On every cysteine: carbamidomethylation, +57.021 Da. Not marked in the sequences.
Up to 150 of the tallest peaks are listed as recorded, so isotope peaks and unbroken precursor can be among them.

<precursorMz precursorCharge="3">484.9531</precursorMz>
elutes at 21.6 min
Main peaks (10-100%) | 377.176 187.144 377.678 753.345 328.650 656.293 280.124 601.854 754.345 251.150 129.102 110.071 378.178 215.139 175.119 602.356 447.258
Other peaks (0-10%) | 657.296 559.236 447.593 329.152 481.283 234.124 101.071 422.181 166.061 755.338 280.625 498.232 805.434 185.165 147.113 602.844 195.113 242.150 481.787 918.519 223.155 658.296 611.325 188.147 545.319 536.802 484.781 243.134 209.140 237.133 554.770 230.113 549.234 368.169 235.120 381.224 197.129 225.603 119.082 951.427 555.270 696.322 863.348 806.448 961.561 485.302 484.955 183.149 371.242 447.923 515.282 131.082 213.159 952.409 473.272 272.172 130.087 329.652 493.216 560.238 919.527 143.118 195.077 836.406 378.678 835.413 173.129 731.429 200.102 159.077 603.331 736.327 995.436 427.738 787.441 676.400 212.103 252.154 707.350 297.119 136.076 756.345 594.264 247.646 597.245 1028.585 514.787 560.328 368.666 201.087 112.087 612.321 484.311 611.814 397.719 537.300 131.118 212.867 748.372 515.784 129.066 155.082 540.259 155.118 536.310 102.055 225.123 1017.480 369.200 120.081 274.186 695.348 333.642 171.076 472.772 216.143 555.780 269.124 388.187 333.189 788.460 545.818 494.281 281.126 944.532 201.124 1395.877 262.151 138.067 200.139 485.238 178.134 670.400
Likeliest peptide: LHLQPIKEYRR
How sure: probable, 90%
Modified residues: none | Precursor mass error: +0.9 ppm | Matched intensity: 18% | Backbone bonds with an ion: 5 of 10 | From protein: Ryanodine receptor 1 (Ryr1, E9PZQ0) | Protein's organism: Mus musculus
Annotation:
Imm-Q 101.071
Imm-E 102.055
Imm-H 110.071
Imm-R-17 112.087
Imm-Y 136.076
y1 175.119
a2 223.155
y3(2+) 247.646
b2 251.150
b2 13C 252.154
y10(3+) 447.258
y10(3+) 13C 447.593
y10(3+) 13C2 447.923
y7-17(2+) 472.772
y7(2+) 481.283
y7(2+) 13C 481.787
prec(3+) 484.955
y3 494.281
y8-18(2+) 536.310
y8-17(2+) 536.802
y8-17(2+) 13C 537.300
y9(2+) 601.854
y9(2+) 13C 602.356
y7-17 944.532
y7 961.561
Looks chimeric with: LSTAKDELTCSAR (3+), giving b2 201.124, y3 333.189, y4 493.216, y5 594.264, y6 707.350, y8 951.427

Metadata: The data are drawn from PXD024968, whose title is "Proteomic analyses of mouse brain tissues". Organism of origin: Mus musculus. The protease here was trypsin. Fragmentation: HCD; instrument: Q Exactive HF.